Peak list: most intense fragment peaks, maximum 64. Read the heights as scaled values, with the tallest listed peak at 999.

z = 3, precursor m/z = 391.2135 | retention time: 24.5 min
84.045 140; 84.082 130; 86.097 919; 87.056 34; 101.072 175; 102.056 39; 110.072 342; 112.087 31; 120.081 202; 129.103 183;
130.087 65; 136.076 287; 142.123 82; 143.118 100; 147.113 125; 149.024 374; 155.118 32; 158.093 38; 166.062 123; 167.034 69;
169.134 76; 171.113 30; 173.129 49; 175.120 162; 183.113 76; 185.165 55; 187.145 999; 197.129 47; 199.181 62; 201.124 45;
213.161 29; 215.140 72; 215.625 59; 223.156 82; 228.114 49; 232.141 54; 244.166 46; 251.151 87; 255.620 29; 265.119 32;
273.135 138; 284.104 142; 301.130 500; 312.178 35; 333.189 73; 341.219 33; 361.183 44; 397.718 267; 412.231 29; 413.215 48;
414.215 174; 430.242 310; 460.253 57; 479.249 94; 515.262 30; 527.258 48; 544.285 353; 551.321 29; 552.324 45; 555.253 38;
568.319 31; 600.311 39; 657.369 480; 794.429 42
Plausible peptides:
1. TIYHINPTGR [near certain]
Formula: C52H82N16O15
Precursor error: +3.5 ppm
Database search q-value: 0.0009
Neutral mass: 1170.619 Da
Order taken from the database: T1-I2
Assignments: immonium L/I 86.097; immonium N 87.056; immonium H 110.072; immonium R-NH3 112.087; immonium Y 136.076; y1-NH3 158.093; y1 175.120; a2 187.145; b2-H2O 197.129; b2 215.140; y4^2+ 215.625; internal HI-CO 223.156; y2 232.141; internal HI 251.151; internal YH-CO 273.135; internal YH 301.130; y3 333.189; y7^2+ 397.718; y4-H2O 412.231; y4-NH3 413.215; internal IYH 414.215; y4 430.242; y8^2+ 479.249; b4 515.262; y5-NH3 527.258; y5 544.285; y6 657.369; y7 794.429

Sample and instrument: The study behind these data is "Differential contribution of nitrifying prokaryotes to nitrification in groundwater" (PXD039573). Recorded for this sample: material: groundwater filter biomass (0.2 µm); setting: karstic carbonate rock aquifer groundwater; extract: phenol-chloroform protein extract, in-gel tryptic digest. Peptides were produced with trypsin as the protease. Fragmentation was carried out by HCD, with Q Exactive HF as the instrument.